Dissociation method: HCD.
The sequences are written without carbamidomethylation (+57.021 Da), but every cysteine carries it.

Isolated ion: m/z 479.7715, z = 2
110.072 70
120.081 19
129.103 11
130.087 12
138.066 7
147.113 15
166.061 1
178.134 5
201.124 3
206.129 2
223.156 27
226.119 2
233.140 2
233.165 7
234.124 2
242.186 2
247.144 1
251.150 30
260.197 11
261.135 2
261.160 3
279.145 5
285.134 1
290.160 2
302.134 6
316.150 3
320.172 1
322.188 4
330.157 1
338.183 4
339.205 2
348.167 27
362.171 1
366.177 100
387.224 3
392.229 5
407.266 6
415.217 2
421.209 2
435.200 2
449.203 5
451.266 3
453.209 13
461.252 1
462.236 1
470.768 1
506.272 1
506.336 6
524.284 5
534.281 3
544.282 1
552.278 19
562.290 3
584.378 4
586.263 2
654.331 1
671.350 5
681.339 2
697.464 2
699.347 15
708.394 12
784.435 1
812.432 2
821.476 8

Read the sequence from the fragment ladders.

Given a precursor m/z of 479.7715 and a charge of 2+, the neutral mass equals 957.528 Da.

y ions read from the C-terminal end; the starting point is water plus a proton (19.018):
y1 147.113: +128.095 = K
y2 260.197: +113.084 = L/I
y3 407.266: +147.069 = F
y4 506.336: +99.070 = V
y6 708.394: +202.058 = a gap, perhaps A + M, or D + S
y7 821.476: +113.082 = L/I
From the last y ion up to MH+: 137.06 = H

Series: b; read from: N-terminus; start: a proton (1.007):
b2 251.150: +250.143 = a gap, perhaps H + L/I
b3 338.183: +87.033 = S
b4 453.209: +115.026 = D
b5 552.278: +99.069 = V
b6 699.347: +147.069 = F
b7 812.432: +113.085 = L/I
Subtracting water and the last b ion from MH+: 128.09 = K

The assignment is HLSDVFLK, and calculation gives its mass as 957.528 Da. Telling L from I takes more than these masses.

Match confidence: high
Ions assigned:
y1 147.113
y2 260.197
y3 407.266
y4 506.336
y6 708.394
y7 821.476
b2 251.150
b3 338.183
b4 453.209
b5 552.278
b6 699.347
b7 812.432
y1-H2O 129.103
y1-NH3 130.087
y2-H2O 242.186
b2-H2O 233.140
b3-H2O 320.172
b4-H2O 435.200
b6-H2O 681.339
a2 223.156
a5 524.284
a6 671.350
a7 784.435
precursor-H2O 2+ 470.768
int LS 201.124
int FL-CO 233.165
int VF 247.144
int FL 261.160
int SDV 302.134
int LSD 316.150
int DVF 362.171
int LSDV 415.217
int SDVF 449.203
Imm-H 110.072
Imm-F 120.081